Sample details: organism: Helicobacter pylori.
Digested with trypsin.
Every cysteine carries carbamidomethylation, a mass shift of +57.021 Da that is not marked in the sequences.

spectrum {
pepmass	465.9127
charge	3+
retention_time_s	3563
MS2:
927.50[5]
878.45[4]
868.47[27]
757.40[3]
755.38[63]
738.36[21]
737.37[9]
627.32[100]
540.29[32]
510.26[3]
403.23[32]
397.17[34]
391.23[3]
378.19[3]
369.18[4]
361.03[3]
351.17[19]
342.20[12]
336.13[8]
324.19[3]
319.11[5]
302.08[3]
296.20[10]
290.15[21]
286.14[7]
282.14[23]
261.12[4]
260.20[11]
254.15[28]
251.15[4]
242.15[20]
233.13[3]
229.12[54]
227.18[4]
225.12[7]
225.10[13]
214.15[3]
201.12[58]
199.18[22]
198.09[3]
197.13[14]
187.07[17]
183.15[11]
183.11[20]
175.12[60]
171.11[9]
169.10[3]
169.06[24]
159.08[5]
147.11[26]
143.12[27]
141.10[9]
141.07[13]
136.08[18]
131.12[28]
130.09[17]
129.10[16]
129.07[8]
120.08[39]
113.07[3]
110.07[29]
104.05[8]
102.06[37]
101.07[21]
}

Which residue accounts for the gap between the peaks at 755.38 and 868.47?
The match is leucine or isoleucine (L/I): gap 113.09, residue mass 113.08.

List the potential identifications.
EGLDLLQSHIDR
Confidence: confident, 99%
Other contenders: none

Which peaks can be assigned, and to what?
101.07 -> imm Q, 102.06 -> a1, 110.07 -> imm H, 143.12 -> int(GL-CO), 159.08 -> a2, 169.06 -> b2-H2O, 171.11 -> int(GL), 175.12 -> y1, 187.07 -> b2, 199.18 -> int(LL-CO), 201.12 -> int(LD-CO), 214.15 -> int(LQ-CO), 225.10 -> int(SH), 227.18 -> int(LL), 229.12 -> int(LD), 242.15 -> int(LQ), 251.15 -> int(HI), 282.14 -> b3-H2O, 286.14 -> int(GLD), 290.15 -> y2, 342.20 -> int(LDL), 378.19 -> y6^2, 397.17 -> b4-H2O, 403.23 -> y3, 510.26 -> b5-H2O, 540.29 -> y4, 627.32 -> y5, 737.37 -> y6-H2O, 738.36 -> y6-NH3, 755.38 -> y6, 868.47 -> y7

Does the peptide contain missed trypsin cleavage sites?
No missed cleavages.

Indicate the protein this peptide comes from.
ATP-dependent nuclease subunit B (B0X56_02590, A0ABD6QY59, Helicobacter pylori), residues 182 to 193; the same sequence is also encoded elsewhere (other genes: 36).

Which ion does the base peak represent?
m/z 627.32, ion y5, the last 5 residues (SHIDR), charge 1+.

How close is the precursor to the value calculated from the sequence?
The theoretical value, m/z 465.9124, yields a relative error of +0.6 ppm.